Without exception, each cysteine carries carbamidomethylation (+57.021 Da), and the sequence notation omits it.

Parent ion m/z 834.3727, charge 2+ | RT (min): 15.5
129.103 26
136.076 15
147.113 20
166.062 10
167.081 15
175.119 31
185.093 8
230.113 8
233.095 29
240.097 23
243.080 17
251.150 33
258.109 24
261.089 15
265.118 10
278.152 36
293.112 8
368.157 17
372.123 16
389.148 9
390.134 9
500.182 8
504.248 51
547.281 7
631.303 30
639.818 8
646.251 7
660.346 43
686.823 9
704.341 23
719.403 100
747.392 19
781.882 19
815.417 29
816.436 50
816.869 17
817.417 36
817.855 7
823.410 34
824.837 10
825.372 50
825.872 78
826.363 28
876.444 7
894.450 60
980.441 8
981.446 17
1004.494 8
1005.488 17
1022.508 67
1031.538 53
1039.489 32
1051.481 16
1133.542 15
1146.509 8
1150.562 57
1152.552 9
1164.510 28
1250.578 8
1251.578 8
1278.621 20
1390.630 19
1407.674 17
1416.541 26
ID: EMEQQQAYRPEMK
Assignment confidence: 90%
Molecular formula: C69H110N20O24S2 | Share of listed intensity explained: 58% | Backbone bonds with an ion: 10 of 12 | Order not shown by the fragments: E1-M2, P10-E11
Peak labels: 147.113 y1+, 278.152 y2+, 504.248 y4+, 660.346 y5+, 823.410 y6+, 894.450 y7+, 1022.508 y8+, 1150.562 y9+, 1278.621 y10+, 639.818 y10++, 1407.674 y11+, 704.341 y11++, 261.089 b2+, 390.134 b3+, 646.251 b5+, 1164.510 b9+, 1390.630 b11+, 129.103 y1-H2O+, 876.444 y7-H2O+, 1004.494 y8-H2O+, 1005.488 y8-NH3+, 1133.542 y9-NH3+, 631.303 y10-NH3++, 243.080 b2-H2O+, 372.123 b3-H2O+, 500.182 b4-H2O+, 1146.509 b9-H2O+, 233.095 a2+, 825.372 prec-H2O++, 825.872 prec-NH3++, 230.113 int. EQ-CO, 240.097 int. EQ-H2O, 258.109 int. EQ, 389.148 int. MEQ, 136.076 immonium Y

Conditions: Sampled organism(s): Homo sapiens. Experimental condition: run type: fraction series; strain: Hep3B; material: cells; health: hepatocellular carcinoma; method: Q Exactive, data-dependent LC-MS/MS; fraction: fraction 18. The data were collected using HCD fragmentation.